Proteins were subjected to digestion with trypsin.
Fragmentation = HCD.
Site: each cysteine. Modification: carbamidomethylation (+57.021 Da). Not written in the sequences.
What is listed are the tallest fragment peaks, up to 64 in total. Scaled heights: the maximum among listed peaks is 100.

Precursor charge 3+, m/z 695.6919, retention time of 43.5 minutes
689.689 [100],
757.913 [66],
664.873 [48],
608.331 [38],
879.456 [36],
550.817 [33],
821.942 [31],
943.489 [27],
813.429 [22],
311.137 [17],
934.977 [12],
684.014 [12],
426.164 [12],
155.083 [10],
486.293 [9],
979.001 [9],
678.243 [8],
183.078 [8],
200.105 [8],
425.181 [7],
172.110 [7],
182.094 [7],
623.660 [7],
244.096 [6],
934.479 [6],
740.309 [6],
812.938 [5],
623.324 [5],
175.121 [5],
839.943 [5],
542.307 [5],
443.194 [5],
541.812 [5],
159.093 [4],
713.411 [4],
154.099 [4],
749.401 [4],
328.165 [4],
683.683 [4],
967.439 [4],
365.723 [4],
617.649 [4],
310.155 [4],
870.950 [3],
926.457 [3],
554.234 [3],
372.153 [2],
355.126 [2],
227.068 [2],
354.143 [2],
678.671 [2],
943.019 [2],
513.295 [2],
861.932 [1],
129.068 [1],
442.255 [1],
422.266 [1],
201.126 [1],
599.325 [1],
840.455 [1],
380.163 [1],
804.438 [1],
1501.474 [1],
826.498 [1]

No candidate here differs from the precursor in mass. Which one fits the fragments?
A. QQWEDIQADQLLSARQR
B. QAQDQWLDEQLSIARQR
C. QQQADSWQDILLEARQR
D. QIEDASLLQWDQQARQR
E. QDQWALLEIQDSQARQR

B, peptide QAQDQWLDEQLSIARQR. Matched b and y fragment ions: 6 for A, 15 for B, 3 for C, 2 for D and 4 for E.

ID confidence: confident
What each peak is:
- 689.69: p-H2O^3+
- 757.91: y12^2+
- 664.87: y11^2+
- 608.33: y10^2+
- 879.46: y14^2+
- 550.82: y9^2+
- 821.94: y13^2+
- 943.49: y15^2+
- 813.43: y13-NH3^2+
- 311.14: b3-NH3
- 934.98: y15-NH3^2+
- 426.16: b4-NH3
- 486.29: y8^2+
- 979.00: y16^2+
- 183.08: b2-NH3
- 200.11: b2
- 425.18: b4-H2O
- 172.11: a2
- 182.09: b2-H2O
- 244.10: internal-QD
- 934.48: y15-H2O^2+
- 740.31: b6-NH3
- 812.94: y13-H2O^2+
- 175.12: y1
- 542.31: y9-NH3^2+
- 443.19: b4
- 541.81: y9-H2O^2+
- 159.09: immonium W
- 713.41: y6-NH3
- 749.40: y12-NH3^2+
- 328.17: b3
- 967.44: b8-H2O
- 365.72: y6^2+
- 310.16: b3-H2O
- 870.95: y14-NH3^2+
- 372.15: internal-QDQ
- 513.30: y4-NH3
- 442.26: y3-NH3
- 422.27: y7^2+
- 201.13: internal-LS
- 599.33: y10-H2O^2+
- 826.50: y7-NH3